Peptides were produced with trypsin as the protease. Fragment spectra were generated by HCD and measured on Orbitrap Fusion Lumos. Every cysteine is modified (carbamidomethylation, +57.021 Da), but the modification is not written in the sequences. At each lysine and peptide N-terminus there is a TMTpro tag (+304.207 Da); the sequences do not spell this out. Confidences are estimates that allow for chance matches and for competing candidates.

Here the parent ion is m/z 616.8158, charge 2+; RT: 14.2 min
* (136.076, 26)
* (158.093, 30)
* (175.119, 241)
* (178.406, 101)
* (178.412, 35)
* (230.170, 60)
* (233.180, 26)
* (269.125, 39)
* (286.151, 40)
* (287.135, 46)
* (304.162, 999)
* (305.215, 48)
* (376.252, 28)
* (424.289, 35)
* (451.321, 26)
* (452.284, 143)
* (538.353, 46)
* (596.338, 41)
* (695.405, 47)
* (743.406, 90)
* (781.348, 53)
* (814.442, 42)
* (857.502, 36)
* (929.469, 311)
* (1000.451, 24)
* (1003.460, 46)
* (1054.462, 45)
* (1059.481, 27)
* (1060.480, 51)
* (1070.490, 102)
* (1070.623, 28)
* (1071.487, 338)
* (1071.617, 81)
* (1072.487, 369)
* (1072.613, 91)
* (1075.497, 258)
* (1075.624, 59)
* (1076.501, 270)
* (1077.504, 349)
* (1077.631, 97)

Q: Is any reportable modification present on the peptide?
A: The answer is no.

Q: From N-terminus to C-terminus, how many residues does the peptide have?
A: Residue count: 7.

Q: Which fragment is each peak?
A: 136.076 (Y immonium), 158.093 (y(1)-NH3), 175.119 (y(1)), 286.151 (y(2)-H2O), 287.135 (y(2)-NH3), 304.162 (y(2)), 305.215 (intact tag), 424.289 (a(1)), 452.284 (b(1)), 743.406 (b(3)), 781.348 (y(6)), 814.442 (b(4)), 929.469 (b(5))

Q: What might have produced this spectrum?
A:
* FYQADER, probability 98%